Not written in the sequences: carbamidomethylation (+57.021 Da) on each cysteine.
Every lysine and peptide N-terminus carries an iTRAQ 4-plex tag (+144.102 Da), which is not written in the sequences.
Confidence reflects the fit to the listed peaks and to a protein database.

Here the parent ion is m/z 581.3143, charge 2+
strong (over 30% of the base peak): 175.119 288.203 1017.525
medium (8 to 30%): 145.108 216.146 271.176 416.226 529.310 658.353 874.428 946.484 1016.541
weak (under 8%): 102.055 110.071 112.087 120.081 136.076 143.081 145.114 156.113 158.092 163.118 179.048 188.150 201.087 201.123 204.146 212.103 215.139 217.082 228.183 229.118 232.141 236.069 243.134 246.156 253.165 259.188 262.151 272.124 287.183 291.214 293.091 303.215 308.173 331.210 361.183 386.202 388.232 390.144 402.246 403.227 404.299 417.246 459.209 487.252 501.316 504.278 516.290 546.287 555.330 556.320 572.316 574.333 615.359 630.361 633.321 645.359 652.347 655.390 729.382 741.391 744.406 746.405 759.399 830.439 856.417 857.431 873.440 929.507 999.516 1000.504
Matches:
1. AAELETDIR 0.99
Modifications: only the fixed ones
Elemental formula: C46[13C]3H84N13[15N]O18
Calculated mass: 1160.6159 Da
Share of listed intensity explained: 68%
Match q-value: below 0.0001
Protein: Pre-mRNA-processing factor 6 (Prpf6, Q91YR7)
Position in protein: 379-387
Taxon: Mus musculus
Order not fixed by the main ion series: none
Fragment annotation:
102.055,Imm-E
112.087,Imm-R-NH3
145.108,whole tag
158.092,y1-NH3
175.119,y1
188.150,a1
201.087,AE internal
201.123,DI-CO internal
215.139,EL-CO internal
216.146,b1
217.082,TD internal
229.118,DI internal
243.134,EL internal
259.188,a2
271.176,y2-NH3
287.183,b2
288.203,y2
386.202,y3-NH3
388.232,a3
403.227,y3
416.226,b3
459.209,LETD internal
487.252,y4-NH3
501.316,a4
504.278,y4
529.310,b4
572.316,precursor-H2O++
630.361,a5
633.321,y5
658.353,b5
729.382,y6-NH3
741.391,b6-H2O
746.405,y6
759.399,b6
856.417,b7-H2O
857.431,y7-H2O
874.428,b7
946.484,y8

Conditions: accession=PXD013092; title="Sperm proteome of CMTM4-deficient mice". organism=Mus musculus. Conditions of this sample: material: sperm; itraq mix: Cmtm4 knockout and wild type. Protease used: trypsin. Data were collected on Q Exactive.